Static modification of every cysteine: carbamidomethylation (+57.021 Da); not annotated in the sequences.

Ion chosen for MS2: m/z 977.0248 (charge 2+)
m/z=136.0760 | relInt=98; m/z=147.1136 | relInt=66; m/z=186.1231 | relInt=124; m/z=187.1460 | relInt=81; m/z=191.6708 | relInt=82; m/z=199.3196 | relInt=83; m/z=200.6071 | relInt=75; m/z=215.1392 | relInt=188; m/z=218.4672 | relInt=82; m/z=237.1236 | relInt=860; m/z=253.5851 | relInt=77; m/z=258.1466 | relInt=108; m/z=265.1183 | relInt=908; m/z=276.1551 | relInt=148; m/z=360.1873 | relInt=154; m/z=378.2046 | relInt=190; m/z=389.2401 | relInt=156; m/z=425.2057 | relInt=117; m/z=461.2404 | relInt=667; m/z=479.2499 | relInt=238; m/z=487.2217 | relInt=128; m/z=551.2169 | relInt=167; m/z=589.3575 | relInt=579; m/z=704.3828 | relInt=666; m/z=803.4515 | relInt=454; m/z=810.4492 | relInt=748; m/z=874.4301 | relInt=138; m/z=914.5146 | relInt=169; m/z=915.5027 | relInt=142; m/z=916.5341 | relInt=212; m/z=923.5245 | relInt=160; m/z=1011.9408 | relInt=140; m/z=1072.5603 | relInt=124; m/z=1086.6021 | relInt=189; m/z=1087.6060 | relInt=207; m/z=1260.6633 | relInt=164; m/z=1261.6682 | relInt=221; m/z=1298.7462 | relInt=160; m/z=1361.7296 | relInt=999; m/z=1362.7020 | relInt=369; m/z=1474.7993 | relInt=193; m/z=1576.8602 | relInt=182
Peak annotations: Y immonium 136.0760 | y1+ 147.1136 | internal LT-CO 187.1460 | internal LT 215.1392 | a2+ 237.1236 | y2-H2O+ 258.1466 | b2+ 265.1183 | y2+ 276.1551 | b3+ 378.2046 | y3+ 389.2401 | b4-H2O+ 461.2404 | b4+ 479.2499 | y5+ 589.3575 | y6+ 704.3828 | y7+ 803.4515 | y8+ 916.5341 | y11+ 1260.6633 | y11+ isotope 1261.6682 | y13+ 1474.7993
Call: TYLTITDTQLVN(+0.98)SLLEK, probability 99%
Error: -0.2 ppm | Bonds covered: 11 of 16 | Protein match: RRP12-like protein (RRP12, Q5JTH9) | Location: 719-735 | Taxon: Homo sapiens | Order not shown by the fragments: T1-Y2, I5-T6, D7-Q9, S13-L14

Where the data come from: Sample: Homo sapiens. Protein digestion was performed with trypsin. Fragmentation type: HCD.